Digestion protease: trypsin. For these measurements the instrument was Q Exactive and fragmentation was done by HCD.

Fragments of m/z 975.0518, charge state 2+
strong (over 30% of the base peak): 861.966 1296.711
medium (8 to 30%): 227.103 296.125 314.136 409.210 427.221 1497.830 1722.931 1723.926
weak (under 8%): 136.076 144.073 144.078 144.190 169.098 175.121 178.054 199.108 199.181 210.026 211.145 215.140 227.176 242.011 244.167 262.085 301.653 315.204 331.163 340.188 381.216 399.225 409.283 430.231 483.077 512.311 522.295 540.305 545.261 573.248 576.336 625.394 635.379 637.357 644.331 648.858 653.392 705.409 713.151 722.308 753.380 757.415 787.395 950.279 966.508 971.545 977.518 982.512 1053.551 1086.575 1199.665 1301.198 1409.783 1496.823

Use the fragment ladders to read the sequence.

Precursor m/z 975.0518 at 2+ works out to 1948.089 Da neutral mass.

Series: y; read from: C-terminus; start: water plus a proton (19.018):
y2 244.167: +225.149 = possibly K + P (order not shown)
y3 315.204: +71.037 = A
y4 430.231: +115.027 = D
y5 545.261: +115.030 = D
y6 644.331: +99.070 = V
y7 757.415: +113.084 = L/I
y9 971.545: +214.130 = possibly L/I + T (order not shown)
y10 1086.575: +115.030 = D
y11 1199.665: +113.090 = L/I
y12 1296.711: +97.046 = P
y13 1409.783: +113.072 = L/I
y14 1496.823: +87.040 = S
y16 1722.931: +226.108 = possibly E + P (order not shown)
MH+ minus the last y ion: 226.17 = a gap consistent with L/I + L/I

The b ladder begins at 1.007 (a proton) and is read from the N-terminus:
b2 227.176: +226.169 = a gap consistent with L/I + L/I
b(n) 540.305: +313.129 = residues left unassigned
b(n) 653.392: +113.087 = L/I

From these steps alone: [226.169][226.108]SLPLD[214.130]LVDDA[225.149]. Any L could be I.

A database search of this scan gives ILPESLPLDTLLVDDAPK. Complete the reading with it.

226.169 = IL (calculated 226.168)
226.108 = PE (calculated 226.095)
214.130 = TL (calculated 214.132)
225.149 = PK (calculated 225.148)
The whole peptide comes to 1948.077 Da, against 1948.089 measured.

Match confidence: 99%
Peak annotations: {"internal AP": 169.098, "internal PE-CO": 199.108, "a2": 199.181, "internal LP": 211.145, "internal TL": 215.140, "internal PE": 227.103, "b2": 227.176, "y2": 244.167, "internal PES-H2O": 296.125, "internal PES": 314.136, "y3": 315.204, "internal LPE": 340.188, "internal LPES": 427.221, "y4": 430.231, "a5": 512.311, "b5-H2O": 522.295, "b5": 540.305, "y5": 545.261, "a6": 625.394, "b6-H2O": 635.379, "internal PESLPL": 637.357, "y6": 644.331, "y12(2+)": 648.858, "b6": 653.392, "y13(2+)": 705.409, "y7": 757.415, "y16(2+)": 861.966, "y9": 971.545, "y10": 1086.575, "y11": 1199.665, "y12": 1296.711, "y13": 1409.783, "y14": 1496.823, "y14 isotope": 1497.830, "y16": 1722.931, "y16 isotope": 1723.926}